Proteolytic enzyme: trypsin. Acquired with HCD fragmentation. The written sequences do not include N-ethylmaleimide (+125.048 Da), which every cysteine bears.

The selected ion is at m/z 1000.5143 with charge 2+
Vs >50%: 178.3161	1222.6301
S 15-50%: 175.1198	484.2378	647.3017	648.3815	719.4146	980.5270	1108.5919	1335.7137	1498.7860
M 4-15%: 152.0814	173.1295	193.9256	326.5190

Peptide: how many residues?
Its length is 17 residues.

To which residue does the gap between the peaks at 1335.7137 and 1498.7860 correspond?
Subtraction gives 163.0723, which matches the residue mass of tyrosine (Y) (163.0633).

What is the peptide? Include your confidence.
SLEATYINQNFAFQVVR
Estimated confidence: very strong, 99%

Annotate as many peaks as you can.
y10 1222.6301, y12 1498.7860, y11 1335.7137, y8 980.5270, y6 719.4146, b5-18 484.2378, y1 175.1198, b6-18 647.3017, y9 1108.5919, y5 648.3815, a2 173.1295

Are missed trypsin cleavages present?
Missed cleavages: none.

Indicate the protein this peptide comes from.
Eukaryotic translation initiation factor 3 subunit D (Rt10032_c18g6090, A0A511KNX1, Rhodotorula toruloides), residues 372 to 388 (shared; other genes: 2).